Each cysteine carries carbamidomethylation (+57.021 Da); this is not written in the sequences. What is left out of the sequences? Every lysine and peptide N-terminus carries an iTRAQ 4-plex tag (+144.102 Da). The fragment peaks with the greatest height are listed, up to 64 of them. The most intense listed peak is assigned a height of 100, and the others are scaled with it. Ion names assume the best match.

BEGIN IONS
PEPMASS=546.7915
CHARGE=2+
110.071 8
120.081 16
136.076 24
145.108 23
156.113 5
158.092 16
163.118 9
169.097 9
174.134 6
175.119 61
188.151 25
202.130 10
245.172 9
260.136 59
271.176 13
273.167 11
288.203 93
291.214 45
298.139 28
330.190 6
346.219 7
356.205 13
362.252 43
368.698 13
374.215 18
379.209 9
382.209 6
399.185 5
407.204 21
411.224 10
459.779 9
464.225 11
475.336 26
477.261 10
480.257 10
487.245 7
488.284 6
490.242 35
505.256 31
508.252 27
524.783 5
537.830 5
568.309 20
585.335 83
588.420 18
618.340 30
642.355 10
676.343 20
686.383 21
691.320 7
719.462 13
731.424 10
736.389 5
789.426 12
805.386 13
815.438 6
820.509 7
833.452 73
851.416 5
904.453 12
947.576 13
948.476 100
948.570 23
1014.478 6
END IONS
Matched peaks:
imm F	120.081
cleaved tag	145.108
y1-NH3	158.092
int PA	169.097
y1	175.119
b1	260.136
y2-NH3	271.176
y2	288.203
int PAE	298.139
a2	379.209
int TPAE	399.185
b2	407.204
int PAEL	411.224
a3	480.257
y4	488.284
b3-H2O	490.242
b3	508.252
y5-NH3	568.309
y5	585.335
b5	676.343
y6	686.383
b6	805.386
y7-H2O	815.438
y7	833.452
ID: DFTPAELR [confident, 99%]
Elemental formula: C46[13C]3H77N12[15N]O15
Calculated monoisotopic mass: 1091.5733 Da
Explained intensity: 52%
Protein match: Membrane-associated progesterone receptor component 1 (Pgrmc1, O55022)
Order taken from the database: none

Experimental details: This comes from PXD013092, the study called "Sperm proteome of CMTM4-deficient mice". Taxonomy: Mus musculus. Sample details: material: sperm; itraq mix: Cmtm4 knockout and wild type. The proteins underwent trypsin digestion. For these measurements the instrument was Q Exactive.